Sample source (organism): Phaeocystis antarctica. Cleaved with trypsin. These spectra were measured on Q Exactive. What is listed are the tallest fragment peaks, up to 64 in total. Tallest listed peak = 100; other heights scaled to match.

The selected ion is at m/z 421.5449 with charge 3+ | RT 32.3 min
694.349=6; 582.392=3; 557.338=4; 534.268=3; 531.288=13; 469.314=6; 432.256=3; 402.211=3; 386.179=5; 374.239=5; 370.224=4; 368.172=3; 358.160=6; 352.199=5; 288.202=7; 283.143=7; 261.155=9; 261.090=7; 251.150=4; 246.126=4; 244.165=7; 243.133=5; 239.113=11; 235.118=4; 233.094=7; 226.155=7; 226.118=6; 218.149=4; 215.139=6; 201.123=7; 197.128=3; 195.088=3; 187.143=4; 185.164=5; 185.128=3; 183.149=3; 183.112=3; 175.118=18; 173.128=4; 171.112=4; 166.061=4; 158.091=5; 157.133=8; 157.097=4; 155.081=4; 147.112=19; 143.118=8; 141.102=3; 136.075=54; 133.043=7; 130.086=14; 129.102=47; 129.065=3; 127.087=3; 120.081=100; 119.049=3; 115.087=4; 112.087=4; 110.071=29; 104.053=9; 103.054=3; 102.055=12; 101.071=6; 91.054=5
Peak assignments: y1 +K 147.112, y2 +N 261.155, y3 +L 374.239, y4 +C(cam) 534.268, b3 +FTH 386.179, y1-H2O 129.102, y1-NH3 130.086, b3-H2O 368.172, internal THL 352.199, immonium E 102.055, immonium H 110.071, immonium F 120.081, immonium C(cam) 133.043
Possible peptides:
* FTHLTEC(cam)LNK (fair, 80%)